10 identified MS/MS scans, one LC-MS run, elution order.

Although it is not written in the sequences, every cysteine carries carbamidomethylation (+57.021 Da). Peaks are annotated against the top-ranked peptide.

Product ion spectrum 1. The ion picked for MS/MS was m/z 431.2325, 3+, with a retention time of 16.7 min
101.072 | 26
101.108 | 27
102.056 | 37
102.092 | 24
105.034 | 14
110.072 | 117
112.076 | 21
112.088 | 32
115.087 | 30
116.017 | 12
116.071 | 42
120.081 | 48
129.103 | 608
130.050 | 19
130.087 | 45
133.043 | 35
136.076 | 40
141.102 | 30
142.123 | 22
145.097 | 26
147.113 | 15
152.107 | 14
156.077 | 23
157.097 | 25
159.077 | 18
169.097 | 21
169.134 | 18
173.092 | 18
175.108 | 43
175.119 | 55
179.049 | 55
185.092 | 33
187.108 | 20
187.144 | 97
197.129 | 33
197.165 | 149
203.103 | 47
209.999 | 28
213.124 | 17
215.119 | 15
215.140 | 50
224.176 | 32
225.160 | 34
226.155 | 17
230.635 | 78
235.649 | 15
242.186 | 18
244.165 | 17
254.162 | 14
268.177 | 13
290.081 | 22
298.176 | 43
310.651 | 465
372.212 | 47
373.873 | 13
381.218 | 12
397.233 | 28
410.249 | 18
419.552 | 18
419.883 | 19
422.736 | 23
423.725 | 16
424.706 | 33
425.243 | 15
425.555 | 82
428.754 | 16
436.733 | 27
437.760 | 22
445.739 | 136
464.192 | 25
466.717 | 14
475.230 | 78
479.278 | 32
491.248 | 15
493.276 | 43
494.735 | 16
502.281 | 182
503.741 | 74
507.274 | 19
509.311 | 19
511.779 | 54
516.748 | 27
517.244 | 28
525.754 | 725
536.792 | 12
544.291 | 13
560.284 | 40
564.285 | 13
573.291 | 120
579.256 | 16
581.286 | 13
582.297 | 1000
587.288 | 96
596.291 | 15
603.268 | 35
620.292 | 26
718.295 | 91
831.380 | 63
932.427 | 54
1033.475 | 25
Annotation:
179.049,y(1)+
464.192,y(3)+
620.292,y(4)+
310.651,y(4)++
424.706,y(6)++
475.230,y(7)++
525.754,y(8)++
582.297,y(9)++
242.186,b(2)+
290.081,y(2)-H2O+
603.268,y(4)-NH3+
718.295,y(5)-NH3+
831.380,y(6)-NH3+
932.427,y(7)-NH3+
466.717,y(7)-NH3++
1033.475,y(8)-NH3+
516.748,y(8)-H2O++
517.244,y(8)-NH3++
573.291,y(9)-H2O++
224.176,b(2)-H2O+
225.160,b(2)-NH3+
101.108,a(1)+
425.555,p-NH3+++
175.108,TT-CO internal
185.092,TT-H2O internal
187.144,LT-CO internal
197.129,LT-H2O internal
203.103,TT internal
215.140,LT internal
102.056,imm E
112.088,imm R-NH3
133.043,imm C(cam)
Putative peptide: KLTTIDRREC 0.99
Modified residues: only the fixed ones | Error: +3.3 ppm | Share of listed intensity explained: 55% | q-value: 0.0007 | Neutral mass: 1290.676 Da

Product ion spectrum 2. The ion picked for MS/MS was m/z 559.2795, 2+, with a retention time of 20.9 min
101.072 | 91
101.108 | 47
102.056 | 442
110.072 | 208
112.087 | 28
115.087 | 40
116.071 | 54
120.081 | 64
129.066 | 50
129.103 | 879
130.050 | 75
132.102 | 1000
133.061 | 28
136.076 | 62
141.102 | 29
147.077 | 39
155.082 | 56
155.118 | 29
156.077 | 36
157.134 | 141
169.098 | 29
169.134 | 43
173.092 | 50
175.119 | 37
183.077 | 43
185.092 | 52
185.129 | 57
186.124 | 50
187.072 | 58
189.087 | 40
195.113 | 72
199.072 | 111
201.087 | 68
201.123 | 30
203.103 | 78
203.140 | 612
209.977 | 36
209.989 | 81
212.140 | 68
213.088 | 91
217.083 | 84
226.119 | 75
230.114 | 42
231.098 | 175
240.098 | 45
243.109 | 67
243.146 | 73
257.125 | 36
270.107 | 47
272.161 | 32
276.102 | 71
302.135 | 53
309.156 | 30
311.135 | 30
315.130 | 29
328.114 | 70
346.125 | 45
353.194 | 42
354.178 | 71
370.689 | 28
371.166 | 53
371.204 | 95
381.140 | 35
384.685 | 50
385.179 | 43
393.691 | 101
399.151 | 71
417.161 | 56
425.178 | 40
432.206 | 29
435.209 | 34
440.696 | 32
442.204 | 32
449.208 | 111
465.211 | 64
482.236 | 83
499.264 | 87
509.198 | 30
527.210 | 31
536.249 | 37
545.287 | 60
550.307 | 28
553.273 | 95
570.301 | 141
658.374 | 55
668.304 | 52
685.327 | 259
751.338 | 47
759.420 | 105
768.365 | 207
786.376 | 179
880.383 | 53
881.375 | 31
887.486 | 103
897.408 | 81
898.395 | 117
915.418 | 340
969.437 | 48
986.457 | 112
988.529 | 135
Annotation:
132.102,y(1)+
203.140,y(2)+
243.146,b(2)+
371.204,b(3)+
499.264,b(4)+
570.301,b(5)+
685.327,b(6)+
786.376,b(7)+
393.691,b(7)++
915.418,b(8)+
986.457,b(9)+
185.129,y(2)-H2O+
226.119,b(2)-NH3+
353.194,b(3)-H2O+
354.178,b(3)-NH3+
482.236,b(4)-NH3+
553.273,b(5)-NH3+
668.304,b(6)-NH3+
768.365,b(7)-H2O+
384.685,b(7)-H2O++
385.179,b(7)-NH3++
897.408,b(8)-H2O+
898.395,b(8)-NH3+
449.208,b(8)-H2O++
969.437,b(9)-NH3+
101.108,a(1)+
173.092,EA-CO internal
183.077,EA-H2O internal
187.072,AD internal
189.087,DT-CO internal
199.072,DT-H2O internal
201.087,EA internal
203.103,TE-CO internal
213.088,TE-H2O internal
217.083,DT internal
231.098,TE internal
243.109,NQ internal
257.125,QQ internal
302.135,TEA internal
315.130,QAD internal
328.114,DTE-H2O internal
346.125,DTE internal
371.166,NQQ internal
417.161,ADTE internal
442.204,NQQA internal
101.072,imm Q
102.056,imm E
Putative peptide: KNQQADTEAL 0.99
Modified residues: none | Error: +3.0 ppm | Share of listed intensity explained: 62% | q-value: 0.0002 | Neutral mass: 1116.544 Da
Probably mixed in: KTQTIIRPC (2+, m/z 558.81): y(2)+ 276.102, y(3)+ 432.206, y(4)+ 545.287, y(5)+ 658.374, y(6)+ 759.420, y(8)+ 988.529

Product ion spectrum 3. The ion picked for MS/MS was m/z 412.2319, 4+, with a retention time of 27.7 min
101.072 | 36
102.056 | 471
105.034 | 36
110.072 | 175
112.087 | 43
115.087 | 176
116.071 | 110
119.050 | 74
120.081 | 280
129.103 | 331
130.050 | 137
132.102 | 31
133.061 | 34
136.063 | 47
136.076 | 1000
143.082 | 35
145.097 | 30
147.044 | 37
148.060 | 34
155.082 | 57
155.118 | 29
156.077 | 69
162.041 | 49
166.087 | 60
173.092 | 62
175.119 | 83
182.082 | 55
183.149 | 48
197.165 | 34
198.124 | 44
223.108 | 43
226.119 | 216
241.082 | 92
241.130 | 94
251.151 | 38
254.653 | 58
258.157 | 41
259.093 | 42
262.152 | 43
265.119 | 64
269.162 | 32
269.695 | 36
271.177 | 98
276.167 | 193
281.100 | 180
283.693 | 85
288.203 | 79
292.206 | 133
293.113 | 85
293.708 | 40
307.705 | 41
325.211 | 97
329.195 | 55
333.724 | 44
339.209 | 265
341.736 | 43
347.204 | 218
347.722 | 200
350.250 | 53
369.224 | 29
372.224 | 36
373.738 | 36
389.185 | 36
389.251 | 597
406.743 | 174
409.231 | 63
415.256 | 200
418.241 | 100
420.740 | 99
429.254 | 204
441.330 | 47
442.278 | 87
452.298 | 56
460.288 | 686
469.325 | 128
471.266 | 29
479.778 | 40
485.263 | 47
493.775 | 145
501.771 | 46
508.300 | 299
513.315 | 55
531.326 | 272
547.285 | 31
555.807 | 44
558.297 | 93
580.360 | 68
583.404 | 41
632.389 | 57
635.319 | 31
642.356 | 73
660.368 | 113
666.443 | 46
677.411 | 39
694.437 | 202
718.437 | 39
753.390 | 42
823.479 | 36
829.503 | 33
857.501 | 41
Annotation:
132.102,y(1)+
288.203,y(2)+
389.251,y(3)+
460.288,y(4)+
531.326,y(5)+
660.368,y(6)+
469.325,b(4)+
283.693,b(5)++
694.437,b(6)+
347.722,b(6)++
857.501,b(7)+
429.254,b(7)++
493.775,b(8)++
558.297,b(9)++
271.177,y(2)-NH3+
372.224,y(3)-NH3+
442.278,y(4)-H2O+
513.315,y(5)-H2O+
642.356,y(6)-H2O+
452.298,b(4)-NH3+
677.411,b(6)-NH3+
339.209,b(6)-NH3++
420.740,b(7)-NH3++
485.263,b(8)-NH3++
441.330,a(4)+
666.443,a(6)+
829.503,a(7)+
115.087,AA-CO internal
143.082,AA internal
145.097,AT-CO internal
155.082,AT-H2O internal
173.092,AT internal
198.124,PQ-CO internal
226.119,PQ internal
241.082,EE-H2O internal
258.157,TR internal
259.093,EE internal
265.119,YE-CO internal
293.113,YE internal
329.195,ATR internal
389.185,PQY internal
101.072,imm Q
102.056,imm E
112.087,imm R-NH3
136.076,imm Y
Putative peptide: KRLAPQYEEAATRL 0.99
Modified residues: none | Error: +2.3 ppm | Share of listed intensity explained: 59% | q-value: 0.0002 | Neutral mass: 1644.898 Da

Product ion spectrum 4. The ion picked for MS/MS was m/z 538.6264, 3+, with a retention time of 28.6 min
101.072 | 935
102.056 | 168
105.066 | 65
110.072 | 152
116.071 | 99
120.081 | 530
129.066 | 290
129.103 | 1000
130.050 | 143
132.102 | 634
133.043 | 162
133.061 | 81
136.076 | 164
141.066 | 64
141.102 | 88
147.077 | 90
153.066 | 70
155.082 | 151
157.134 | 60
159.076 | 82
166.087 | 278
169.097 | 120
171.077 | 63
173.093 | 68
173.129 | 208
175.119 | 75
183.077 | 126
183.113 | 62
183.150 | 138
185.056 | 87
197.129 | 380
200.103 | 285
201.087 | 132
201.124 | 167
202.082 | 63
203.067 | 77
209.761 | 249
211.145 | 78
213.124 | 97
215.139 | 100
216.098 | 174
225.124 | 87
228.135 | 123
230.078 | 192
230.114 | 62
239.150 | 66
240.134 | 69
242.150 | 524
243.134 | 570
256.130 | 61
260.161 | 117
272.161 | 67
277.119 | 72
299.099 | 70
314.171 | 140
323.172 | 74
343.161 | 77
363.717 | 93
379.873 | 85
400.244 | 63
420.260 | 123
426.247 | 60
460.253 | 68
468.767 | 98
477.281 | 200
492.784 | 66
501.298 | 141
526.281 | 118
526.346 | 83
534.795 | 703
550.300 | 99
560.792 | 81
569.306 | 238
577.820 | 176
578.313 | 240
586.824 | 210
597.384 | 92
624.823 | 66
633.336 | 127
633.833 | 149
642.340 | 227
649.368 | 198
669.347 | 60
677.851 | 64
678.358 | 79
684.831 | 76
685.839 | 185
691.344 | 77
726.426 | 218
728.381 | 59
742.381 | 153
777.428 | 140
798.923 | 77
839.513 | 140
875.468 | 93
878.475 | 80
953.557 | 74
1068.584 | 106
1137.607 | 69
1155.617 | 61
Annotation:
132.102,y(1)+
260.161,y(2)+
526.346,b(4)+
597.384,b(5)+
726.426,b(6)+
363.717,b(6)++
839.513,b(7)+
420.260,b(7)++
953.557,b(8)+
477.281,b(8)++
1068.584,b(9)+
534.795,b(9)++
1155.617,b(10)+
578.313,b(10)++
642.340,b(11)++
677.851,b(12)++
242.150,y(2)-H2O+
243.134,y(2)-NH3+
314.171,y(3)-NH3+
468.767,b(8)-NH3++
526.281,b(9)-NH3++
1137.607,b(10)-H2O+
569.306,b(10)-H2O++
633.336,b(11)-H2O++
633.833,b(11)-NH3++
669.347,b(12)-NH3++
343.161,LND internal
101.072,imm Q
102.056,imm E
678.358,b(12)++ M+1
Putative peptide: KRLQAELNDSQAQL 0.99
Modified residues: none | Error: +2.5 ppm | Share of listed intensity explained: 41% | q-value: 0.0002 | Neutral mass: 1612.857 Da

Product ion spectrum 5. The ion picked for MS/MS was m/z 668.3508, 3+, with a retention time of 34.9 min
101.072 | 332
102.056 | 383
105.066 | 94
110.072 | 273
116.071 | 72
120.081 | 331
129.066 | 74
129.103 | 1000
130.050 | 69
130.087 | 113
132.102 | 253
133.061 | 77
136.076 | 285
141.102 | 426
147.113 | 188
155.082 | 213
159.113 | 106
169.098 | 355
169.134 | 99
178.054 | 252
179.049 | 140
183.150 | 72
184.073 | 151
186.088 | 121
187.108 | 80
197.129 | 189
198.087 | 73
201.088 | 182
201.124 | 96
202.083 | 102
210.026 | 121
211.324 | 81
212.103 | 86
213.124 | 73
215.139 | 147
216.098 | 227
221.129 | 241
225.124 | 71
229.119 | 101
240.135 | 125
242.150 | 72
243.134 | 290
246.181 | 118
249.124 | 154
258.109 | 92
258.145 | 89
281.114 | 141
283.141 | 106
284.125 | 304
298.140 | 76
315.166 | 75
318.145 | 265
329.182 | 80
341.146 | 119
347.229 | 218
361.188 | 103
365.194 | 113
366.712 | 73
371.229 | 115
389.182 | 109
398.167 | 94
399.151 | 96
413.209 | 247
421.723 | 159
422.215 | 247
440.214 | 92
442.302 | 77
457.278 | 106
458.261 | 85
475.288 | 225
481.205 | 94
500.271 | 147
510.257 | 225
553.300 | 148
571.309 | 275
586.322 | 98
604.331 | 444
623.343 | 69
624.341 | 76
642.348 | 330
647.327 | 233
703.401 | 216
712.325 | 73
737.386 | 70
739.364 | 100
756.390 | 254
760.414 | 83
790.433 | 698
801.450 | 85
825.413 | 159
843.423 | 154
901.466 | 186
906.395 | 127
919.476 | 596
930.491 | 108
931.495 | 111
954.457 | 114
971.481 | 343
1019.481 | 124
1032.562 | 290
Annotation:
147.113,y(1)+
246.181,y(2)+
347.229,y(3)+
475.288,y(4)+
604.331,y(5)+
703.401,y(6)+
790.433,y(7)+
919.476,y(8)+
1032.562,y(9)+
258.145,b(2)+
371.229,b(3)+
500.271,b(4)+
571.309,b(5)+
642.348,b(6)+
756.390,b(7)+
843.423,b(8)+
422.215,b(8)++
971.481,b(9)+
129.103,y(1)-H2O+
130.087,y(1)-NH3+
457.278,y(4)-H2O+
458.261,y(4)-NH3+
586.322,y(5)-H2O+
901.466,y(8)-H2O+
240.135,b(2)-H2O+
553.300,b(5)-H2O+
624.341,b(6)-H2O+
739.364,b(7)-NH3+
825.413,b(8)-H2O+
413.209,b(8)-H2O++
954.457,b(9)-NH3+
329.182,SQL internal
101.072,imm Q
102.056,imm E
Putative peptide: KELEAANSQLESVEQTVK 0.99
Modified residues: none | Error: +4.3 ppm | Share of listed intensity explained: 47% | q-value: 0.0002 | Neutral mass: 2002.031 Da

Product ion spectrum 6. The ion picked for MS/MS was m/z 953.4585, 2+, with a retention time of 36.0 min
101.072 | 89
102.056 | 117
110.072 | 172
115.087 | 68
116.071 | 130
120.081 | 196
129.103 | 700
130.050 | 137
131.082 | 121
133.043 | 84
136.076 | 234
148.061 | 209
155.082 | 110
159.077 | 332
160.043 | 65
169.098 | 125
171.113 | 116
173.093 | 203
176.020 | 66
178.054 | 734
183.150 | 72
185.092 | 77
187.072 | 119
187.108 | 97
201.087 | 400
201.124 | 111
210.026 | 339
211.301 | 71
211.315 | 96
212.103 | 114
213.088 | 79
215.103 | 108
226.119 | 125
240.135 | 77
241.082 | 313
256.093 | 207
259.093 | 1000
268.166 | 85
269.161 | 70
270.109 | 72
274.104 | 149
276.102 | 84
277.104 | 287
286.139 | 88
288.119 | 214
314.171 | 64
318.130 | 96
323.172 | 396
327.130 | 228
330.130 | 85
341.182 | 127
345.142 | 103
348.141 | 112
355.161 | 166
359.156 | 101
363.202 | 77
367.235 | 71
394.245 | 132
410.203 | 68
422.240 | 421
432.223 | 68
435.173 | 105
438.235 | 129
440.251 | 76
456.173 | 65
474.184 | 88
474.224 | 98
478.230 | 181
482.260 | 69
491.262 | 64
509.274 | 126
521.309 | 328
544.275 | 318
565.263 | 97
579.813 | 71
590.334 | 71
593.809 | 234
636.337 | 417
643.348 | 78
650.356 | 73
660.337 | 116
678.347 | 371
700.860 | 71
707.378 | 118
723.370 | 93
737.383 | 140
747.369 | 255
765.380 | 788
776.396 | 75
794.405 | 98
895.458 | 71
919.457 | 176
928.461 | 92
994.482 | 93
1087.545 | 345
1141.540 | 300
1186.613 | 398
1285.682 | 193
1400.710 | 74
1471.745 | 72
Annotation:
148.061,y(1)+
277.104,y(2)+
348.141,y(3)+
435.173,y(4)+
1141.540,y(12)+
363.202,b(3)+
478.230,b(4)+
565.263,b(5)+
678.347,b(6)+
765.380,b(7)+
919.457,b(9)+
1087.545,b(11)+
544.275,b(11)++
1186.613,b(12)+
593.809,b(12)++
1285.682,b(13)+
643.348,b(13)++
1400.710,b(14)+
700.860,b(14)++
1471.745,b(15)+
130.050,y(1)-H2O+
259.093,y(2)-H2O+
330.130,y(3)-H2O+
660.337,b(6)-H2O+
747.369,b(7)-H2O+
650.356,a(6)+
737.383,a(7)+
226.119,GPA internal
256.093,ADS-H2O internal
268.166,PAV internal
270.109,SAE-H2O internal
274.104,ADS internal
286.139,VDA internal
288.119,SAE internal
314.171,VVD internal
323.172,PGPA internal
345.142,DASA internal
359.156,ASAE internal
367.235,PAVV internal
422.240,PGPAV internal
482.260,PAVVD internal
521.309,PGPAVV internal
102.056,imm E
136.076,imm Y
Putative peptide: KYADSLSPGPAVVDASAEE 0.99
Modified residues: none | Error: +1.1 ppm | Share of listed intensity explained: 52% | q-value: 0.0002 | Neutral mass: 1904.902 Da

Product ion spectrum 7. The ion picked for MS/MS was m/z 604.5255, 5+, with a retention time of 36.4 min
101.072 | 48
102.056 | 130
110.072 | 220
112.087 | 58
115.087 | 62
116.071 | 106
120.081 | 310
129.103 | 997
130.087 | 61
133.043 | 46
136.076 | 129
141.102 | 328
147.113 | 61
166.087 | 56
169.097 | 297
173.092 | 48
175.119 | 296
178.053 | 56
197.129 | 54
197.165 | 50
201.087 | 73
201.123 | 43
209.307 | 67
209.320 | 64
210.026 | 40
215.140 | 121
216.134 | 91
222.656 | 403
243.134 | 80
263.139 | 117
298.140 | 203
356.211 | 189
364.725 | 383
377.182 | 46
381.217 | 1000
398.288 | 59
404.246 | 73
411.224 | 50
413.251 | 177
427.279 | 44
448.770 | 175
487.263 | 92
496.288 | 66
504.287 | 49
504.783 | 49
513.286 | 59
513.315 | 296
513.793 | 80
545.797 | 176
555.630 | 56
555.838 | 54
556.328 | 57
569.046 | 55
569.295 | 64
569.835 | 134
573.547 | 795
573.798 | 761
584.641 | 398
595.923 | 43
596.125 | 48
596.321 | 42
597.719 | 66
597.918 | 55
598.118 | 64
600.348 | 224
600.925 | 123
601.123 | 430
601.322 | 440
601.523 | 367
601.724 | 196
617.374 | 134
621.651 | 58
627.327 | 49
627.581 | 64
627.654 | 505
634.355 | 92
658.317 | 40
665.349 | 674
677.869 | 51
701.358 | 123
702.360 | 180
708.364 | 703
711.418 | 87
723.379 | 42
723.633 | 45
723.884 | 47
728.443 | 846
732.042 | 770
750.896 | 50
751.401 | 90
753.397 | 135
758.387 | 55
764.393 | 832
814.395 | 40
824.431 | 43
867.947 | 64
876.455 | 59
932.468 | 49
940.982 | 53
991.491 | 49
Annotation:
175.119,y(1)+
222.656,y(3)++
381.217,y(6)++
876.455,y(7)+
545.797,y(9)++
555.630,y(14)+++
584.641,y(15)+++
940.982,y(16)++
627.654,y(16)+++
665.349,y(17)+++
708.364,y(18)+++
732.042,y(19)+++
764.393,y(20)+++
398.288,b(3)+
513.315,b(4)+
600.348,b(5)+
728.443,b(6)+
364.725,b(6)++
413.251,b(7)++
448.770,b(8)++
513.286,b(9)++
569.835,b(10)++
634.355,b(11)++
677.869,b(12)++
751.401,b(13)++
753.397,b(20)+++
427.279,y(3)-NH3+
701.358,y(12)-NH3++
750.896,y(13)-NH3++
824.431,y(14)-NH3++
867.947,y(15)-NH3++
932.468,y(16)-NH3++
496.288,b(4)-NH3+
711.418,b(6)-NH3+
356.211,b(6)-NH3++
404.246,b(7)-H2O++
504.287,b(9)-H2O++
504.783,b(9)-NH3++
600.925,p-H2O^5
601.123,p-NH3^5
141.102,PA-CO internal
169.097,PA internal
173.092,AE-CO internal
197.129,IT-H2O internal
201.087,AE internal
215.140,IT internal
216.134,SK internal
243.134,EL internal
298.140,PAE internal
411.224,PAEL internal
487.263,RDSK internal
102.056,imm E
112.087,imm R-NH3
120.081,imm F
601.322,p-NH3^5 M+1
601.523,p-NH3^5 M+2
601.724,p-NH3^5 M+3
Putative peptide: KIRDSKPAELESFVGRDITDSTELRR 0.99
Modified residues: none | Error: +0.6 ppm | Share of listed intensity explained: 71% | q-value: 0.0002 | Neutral mass: 3017.591 Da

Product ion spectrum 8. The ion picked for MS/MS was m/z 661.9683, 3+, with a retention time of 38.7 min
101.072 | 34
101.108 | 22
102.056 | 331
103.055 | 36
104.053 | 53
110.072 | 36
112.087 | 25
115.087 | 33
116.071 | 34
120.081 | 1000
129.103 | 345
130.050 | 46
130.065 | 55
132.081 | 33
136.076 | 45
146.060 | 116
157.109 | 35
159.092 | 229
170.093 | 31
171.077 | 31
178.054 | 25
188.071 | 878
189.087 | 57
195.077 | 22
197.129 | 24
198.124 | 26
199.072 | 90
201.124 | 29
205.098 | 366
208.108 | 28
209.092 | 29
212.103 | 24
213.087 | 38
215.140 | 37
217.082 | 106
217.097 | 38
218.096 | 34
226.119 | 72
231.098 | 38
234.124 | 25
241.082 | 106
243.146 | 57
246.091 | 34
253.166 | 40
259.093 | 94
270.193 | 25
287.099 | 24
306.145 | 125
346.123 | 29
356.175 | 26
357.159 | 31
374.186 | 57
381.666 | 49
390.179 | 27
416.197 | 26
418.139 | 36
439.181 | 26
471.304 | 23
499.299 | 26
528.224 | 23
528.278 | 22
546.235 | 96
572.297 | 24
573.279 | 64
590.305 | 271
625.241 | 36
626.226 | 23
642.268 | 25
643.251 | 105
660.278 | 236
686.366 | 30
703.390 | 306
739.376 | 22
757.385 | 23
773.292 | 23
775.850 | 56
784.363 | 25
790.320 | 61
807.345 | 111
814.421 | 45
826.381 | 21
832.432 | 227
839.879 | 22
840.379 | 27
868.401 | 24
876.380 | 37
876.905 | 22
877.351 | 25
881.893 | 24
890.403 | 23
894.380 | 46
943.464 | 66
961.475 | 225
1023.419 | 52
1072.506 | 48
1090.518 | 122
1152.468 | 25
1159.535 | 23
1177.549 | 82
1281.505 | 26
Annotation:
205.098,y(1)+
306.145,y(2)+
590.305,y(4)+
703.390,y(5)+
832.432,y(6)+
961.475,y(7)+
1090.518,y(8)+
1177.549,y(9)+
243.146,b(2)+
374.186,b(3)+
546.235,b(5)+
660.278,b(6)+
807.345,b(7)+
894.380,b(8)+
1023.419,b(9)+
1152.468,b(10)+
1281.505,b(11)+
775.850,b(13)++
839.879,b(14)++
890.403,b(15)++
416.197,y(3)-H2O+
572.297,y(4)-H2O+
573.279,y(4)-NH3+
686.366,y(5)-NH3+
814.421,y(6)-H2O+
943.464,y(7)-H2O+
1072.506,y(8)-H2O+
1159.535,y(9)-H2O+
226.119,b(2)-NH3+
356.175,b(3)-H2O+
357.159,b(3)-NH3+
528.224,b(5)-H2O+
642.268,b(6)-H2O+
643.251,b(6)-NH3+
790.320,b(7)-NH3+
877.351,b(8)-NH3+
439.181,b(8)-NH3++
881.893,b(15)-NH3++
101.108,a(1)+
189.087,SE-CO internal
199.072,SE-H2O internal
217.082,SE internal
218.096,NM-CO internal
231.098,EE-CO internal
241.082,EE-H2O internal
246.091,NM internal
259.093,EE internal
270.193,IR internal
287.099,GDN internal
346.123,SEE internal
418.139,NMGD internal
499.299,IRQT internal
528.278,EEIR internal
101.072,imm Q
102.056,imm E
104.053,imm M
112.087,imm R-NH3
120.081,imm F
159.092,imm W
840.379,b(14)++ M+1
Putative peptide: KNMGDNFSEEEIRQTW 0.99
Modified residues: none | Error: +1.9 ppm | Share of listed intensity explained: 70% | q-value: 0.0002 | Neutral mass: 1982.883 Da

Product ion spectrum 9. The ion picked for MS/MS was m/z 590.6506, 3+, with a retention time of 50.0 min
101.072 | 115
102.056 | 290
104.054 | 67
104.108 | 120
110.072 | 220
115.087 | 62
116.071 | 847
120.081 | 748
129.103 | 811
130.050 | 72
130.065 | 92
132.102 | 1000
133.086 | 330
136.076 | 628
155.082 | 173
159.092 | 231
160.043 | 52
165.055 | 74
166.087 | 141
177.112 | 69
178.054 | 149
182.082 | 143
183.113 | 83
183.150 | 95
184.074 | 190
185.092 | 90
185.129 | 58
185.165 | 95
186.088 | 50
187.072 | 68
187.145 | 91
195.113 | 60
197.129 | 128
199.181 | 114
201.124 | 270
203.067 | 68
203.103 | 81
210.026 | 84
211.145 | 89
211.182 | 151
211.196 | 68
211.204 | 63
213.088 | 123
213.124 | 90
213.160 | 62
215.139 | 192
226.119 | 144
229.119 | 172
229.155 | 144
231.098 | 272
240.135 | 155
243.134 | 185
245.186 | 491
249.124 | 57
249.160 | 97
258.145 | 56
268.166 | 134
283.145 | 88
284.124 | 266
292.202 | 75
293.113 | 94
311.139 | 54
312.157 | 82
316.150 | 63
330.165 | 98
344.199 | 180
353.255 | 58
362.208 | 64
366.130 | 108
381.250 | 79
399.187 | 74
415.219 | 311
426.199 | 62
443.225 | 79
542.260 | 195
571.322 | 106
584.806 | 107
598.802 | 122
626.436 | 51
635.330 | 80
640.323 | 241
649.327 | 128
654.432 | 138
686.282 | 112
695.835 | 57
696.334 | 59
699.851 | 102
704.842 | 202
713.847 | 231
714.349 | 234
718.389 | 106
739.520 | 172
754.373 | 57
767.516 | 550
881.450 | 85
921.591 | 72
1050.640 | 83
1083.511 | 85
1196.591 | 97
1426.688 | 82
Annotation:
132.102,y(1)+
245.186,y(2)+
258.145,b(2)+
443.225,b(4)+
571.322,b(5)+
718.389,b(6)+
881.450,b(7)+
1083.511,b(9)+
542.260,b(9)++
1196.591,b(10)+
598.802,b(10)++
649.327,b(11)++
1426.688,b(12)+
713.847,b(12)++
240.135,b(2)-H2O+
426.199,b(4)-NH3+
640.323,b(11)-H2O++
704.842,b(12)-H2O++
754.373,b(13)-H2O++
312.157,DLT-H2O internal
316.150,SDL internal
330.165,DLT internal
366.130,YSD internal
101.072,imm Q
102.056,imm E
120.081,imm F
136.076,imm Y
714.349,b(12)++ M+1
Putative peptide: KEGQKFYSDLTEVLL 0.99
Modified residues: none | Error: +3.0 ppm | Share of listed intensity explained: 37% | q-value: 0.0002 | Neutral mass: 1768.930 Da

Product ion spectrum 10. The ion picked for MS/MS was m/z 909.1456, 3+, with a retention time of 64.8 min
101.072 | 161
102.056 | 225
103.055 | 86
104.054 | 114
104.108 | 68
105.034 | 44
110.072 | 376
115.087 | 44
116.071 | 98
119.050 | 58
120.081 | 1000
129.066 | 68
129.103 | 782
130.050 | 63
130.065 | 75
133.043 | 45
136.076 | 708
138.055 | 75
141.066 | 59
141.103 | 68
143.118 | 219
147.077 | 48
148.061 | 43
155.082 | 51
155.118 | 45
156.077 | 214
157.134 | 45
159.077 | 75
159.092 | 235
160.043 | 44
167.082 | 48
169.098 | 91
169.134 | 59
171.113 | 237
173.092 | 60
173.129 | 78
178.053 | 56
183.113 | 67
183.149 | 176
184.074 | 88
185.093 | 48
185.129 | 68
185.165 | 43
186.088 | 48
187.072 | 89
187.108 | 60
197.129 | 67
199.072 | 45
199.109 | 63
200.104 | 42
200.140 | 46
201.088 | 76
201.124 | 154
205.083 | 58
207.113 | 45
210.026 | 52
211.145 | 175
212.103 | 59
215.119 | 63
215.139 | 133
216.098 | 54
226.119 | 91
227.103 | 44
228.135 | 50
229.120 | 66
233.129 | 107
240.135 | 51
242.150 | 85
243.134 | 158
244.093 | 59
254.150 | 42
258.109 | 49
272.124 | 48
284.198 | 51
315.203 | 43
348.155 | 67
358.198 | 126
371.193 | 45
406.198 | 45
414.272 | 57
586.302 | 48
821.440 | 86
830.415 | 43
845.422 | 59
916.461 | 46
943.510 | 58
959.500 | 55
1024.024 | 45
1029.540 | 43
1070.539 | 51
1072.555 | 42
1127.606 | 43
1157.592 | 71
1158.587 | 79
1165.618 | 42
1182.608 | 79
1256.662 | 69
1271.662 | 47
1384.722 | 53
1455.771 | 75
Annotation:
156.077,y(1)+
830.415,y(6)+
1256.662,y(10)+
1384.722,y(12)+
1455.771,y(13)+
315.203,b(3)+
414.272,b(4)+
586.302,b(12)++
199.109,b(2)-NH3+
371.193,b(8)-NH3++
200.104,AGA internal
228.135,VAG internal
242.150,VAA internal
258.109,AAD internal
272.124,AEA internal
102.056,imm E
110.072,imm H
120.081,imm F
Putative peptide: KSVVAADSLANDVAGAEALLERIFEH 0.90
Modified residues: none | Error: +2.5 ppm | Share of listed intensity explained: 26% | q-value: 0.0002 | Neutral mass: 2724.415 Da

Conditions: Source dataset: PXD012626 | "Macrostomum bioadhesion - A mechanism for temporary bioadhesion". The sample under study is from Macrostomum lignano. Enzymatic digestion was performed using Lys-N. The instrument was Q Exactive, and the fragmentation method was HCD.